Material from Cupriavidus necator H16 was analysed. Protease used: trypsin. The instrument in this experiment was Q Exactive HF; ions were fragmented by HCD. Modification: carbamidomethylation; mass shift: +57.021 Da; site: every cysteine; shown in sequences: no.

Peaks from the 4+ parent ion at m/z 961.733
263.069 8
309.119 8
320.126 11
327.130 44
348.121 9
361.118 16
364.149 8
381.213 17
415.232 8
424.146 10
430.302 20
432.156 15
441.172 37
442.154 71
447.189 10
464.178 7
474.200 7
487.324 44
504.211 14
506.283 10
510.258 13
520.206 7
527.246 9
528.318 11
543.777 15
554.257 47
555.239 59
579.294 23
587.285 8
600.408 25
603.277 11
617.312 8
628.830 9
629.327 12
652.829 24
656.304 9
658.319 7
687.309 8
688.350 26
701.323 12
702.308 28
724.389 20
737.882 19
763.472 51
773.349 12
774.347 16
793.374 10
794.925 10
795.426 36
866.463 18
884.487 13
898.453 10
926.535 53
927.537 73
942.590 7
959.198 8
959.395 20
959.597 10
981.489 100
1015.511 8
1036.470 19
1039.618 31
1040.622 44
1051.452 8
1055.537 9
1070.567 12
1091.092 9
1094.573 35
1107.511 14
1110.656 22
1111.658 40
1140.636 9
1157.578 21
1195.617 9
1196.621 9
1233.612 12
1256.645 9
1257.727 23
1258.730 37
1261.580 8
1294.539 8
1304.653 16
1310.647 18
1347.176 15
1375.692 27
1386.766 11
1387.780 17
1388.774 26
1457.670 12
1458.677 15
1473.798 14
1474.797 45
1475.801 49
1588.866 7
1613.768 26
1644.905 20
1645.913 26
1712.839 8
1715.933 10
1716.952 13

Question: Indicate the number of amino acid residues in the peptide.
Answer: The peptide is 36 residues long.

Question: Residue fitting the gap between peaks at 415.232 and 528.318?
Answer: Gap: 113.086 | Match: leucine or isoleucine (L/I) | Residue mass: 113.084

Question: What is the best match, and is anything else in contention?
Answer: AFPVIEQVADYAAVLLCAEAVGVM(+15.99)DTLN(+0.98)AATLEYAK
Match confidence: almost certain
Also possible: none in contention

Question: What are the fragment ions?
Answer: int(CAE) 361.118, int(EYA) 364.149, y3 381.213, b4 415.232, int(CAEA) 432.156, int(LCAE) 474.200, y4 510.258, b5 528.318, y6 724.389, y7 795.426, y8 866.463, b8 884.487, y9 981.489, y10 1094.573, y11 1195.617, y11 isotope 1196.621, b11 1233.612, b12 1304.653, y12 1310.647, b13 1375.692, y15 1613.768, y16 1712.839

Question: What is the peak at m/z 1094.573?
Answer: m/z 1094.573 is assigned as y10, that is, the last 10 residues (LNAATLEYAK), charge 1+.

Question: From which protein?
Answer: Acyl-CoA dehydrogenase (H16_A1068, Q0KCR2), residues 218 to 253.

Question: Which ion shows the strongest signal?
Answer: The peak at m/z 981.489 comes from y9, that is, the last 9 residues (NAATLEYAK), charge 1+.

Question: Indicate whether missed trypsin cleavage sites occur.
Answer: Missed cleavages: none.